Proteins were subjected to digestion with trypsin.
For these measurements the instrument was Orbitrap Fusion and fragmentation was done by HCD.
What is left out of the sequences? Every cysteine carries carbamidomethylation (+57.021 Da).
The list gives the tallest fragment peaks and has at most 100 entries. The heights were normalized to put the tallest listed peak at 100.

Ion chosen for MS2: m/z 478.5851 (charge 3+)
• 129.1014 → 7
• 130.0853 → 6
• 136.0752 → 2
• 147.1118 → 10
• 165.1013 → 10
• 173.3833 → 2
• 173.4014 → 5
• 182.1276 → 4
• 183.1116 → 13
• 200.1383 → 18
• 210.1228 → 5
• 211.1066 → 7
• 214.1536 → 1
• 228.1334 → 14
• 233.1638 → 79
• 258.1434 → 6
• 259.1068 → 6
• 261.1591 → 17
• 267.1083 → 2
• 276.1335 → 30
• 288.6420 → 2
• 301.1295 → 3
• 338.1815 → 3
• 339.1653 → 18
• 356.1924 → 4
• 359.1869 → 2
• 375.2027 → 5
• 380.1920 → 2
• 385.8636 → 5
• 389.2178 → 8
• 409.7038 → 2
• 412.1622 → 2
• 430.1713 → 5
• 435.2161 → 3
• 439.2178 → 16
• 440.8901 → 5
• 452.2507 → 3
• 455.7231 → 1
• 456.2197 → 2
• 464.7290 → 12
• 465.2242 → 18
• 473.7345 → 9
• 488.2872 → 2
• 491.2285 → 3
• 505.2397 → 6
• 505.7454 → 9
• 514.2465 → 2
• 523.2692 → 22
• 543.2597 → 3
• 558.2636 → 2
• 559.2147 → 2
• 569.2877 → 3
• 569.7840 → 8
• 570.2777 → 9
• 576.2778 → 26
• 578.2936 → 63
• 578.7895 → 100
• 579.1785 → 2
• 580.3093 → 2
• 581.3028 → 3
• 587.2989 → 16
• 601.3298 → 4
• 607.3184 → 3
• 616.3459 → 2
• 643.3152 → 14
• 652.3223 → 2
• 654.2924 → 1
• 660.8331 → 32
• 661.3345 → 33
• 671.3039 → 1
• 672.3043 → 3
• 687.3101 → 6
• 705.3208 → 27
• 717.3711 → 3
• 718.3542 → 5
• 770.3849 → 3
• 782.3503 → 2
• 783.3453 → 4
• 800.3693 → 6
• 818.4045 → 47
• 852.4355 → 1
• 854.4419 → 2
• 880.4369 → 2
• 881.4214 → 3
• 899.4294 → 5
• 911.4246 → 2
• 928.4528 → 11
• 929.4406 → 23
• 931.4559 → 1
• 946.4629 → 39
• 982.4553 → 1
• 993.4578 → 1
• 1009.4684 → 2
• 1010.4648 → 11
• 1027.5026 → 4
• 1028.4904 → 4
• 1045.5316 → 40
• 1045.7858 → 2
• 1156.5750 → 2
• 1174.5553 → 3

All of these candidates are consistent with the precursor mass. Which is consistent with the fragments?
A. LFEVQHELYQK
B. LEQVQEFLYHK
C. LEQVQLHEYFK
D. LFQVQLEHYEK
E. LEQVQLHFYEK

Select D (LFQVQLEHYEK).

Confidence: 0.99
Fragment ions:
m/z 578.7895: y_9-NH3²⁺
m/z 233.1638: a_2
m/z 578.2936: y_9-H2O²⁺
m/z 818.4045: y_6
m/z 1045.5316: y_8
m/z 946.4629: y_7
m/z 661.3345: y_10²⁺ isotope
m/z 660.8331: y_10²⁺
m/z 276.1335: FQ internal
m/z 705.3208: y_5
m/z 576.2778: y_4
m/z 929.4406: y_7-NH3
m/z 523.2692: y_8²⁺
m/z 200.1383: QV-CO internal
m/z 465.2242: y_7-NH3²⁺
m/z 261.1591: b_2
m/z 587.2989: y_9²⁺
m/z 439.2178: y_3
m/z 228.1334: QV internal
m/z 464.7290: y_7-H2O²⁺
m/z 928.4528: y_7-H2O
m/z 147.1118: y_1
m/z 473.7345: y_7²⁺
m/z 389.2178: b_3
m/z 129.1014: y_1-H2O
m/z 211.1066: y_3-H2O²⁺
m/z 687.3101: y_5-H2O
m/z 130.0853: y_1-NH3
m/z 258.1434: y_2-H2O
m/z 375.2027: FQV internal
m/z 430.1713: EHY internal
m/z 440.8901: y_10³⁺
m/z 356.1924: QVQ internal
m/z 301.1295: HY internal
m/z 717.3711: precursor²⁺
m/z 543.2597: LEHY internal
m/z 558.2636: y_4-H2O
m/z 288.6420: y_4²⁺
m/z 616.3459: b_5
m/z 412.1622: EHY-H2O internal
m/z 409.7038: y_6²⁺
m/z 380.1920: LEH internal
m/z 136.0752: imm. Y
m/z 559.2147: EHYE internal
m/z 267.1083: EH internal
m/z 488.2872: b_4
m/z 652.3223: y_10-NH3²⁺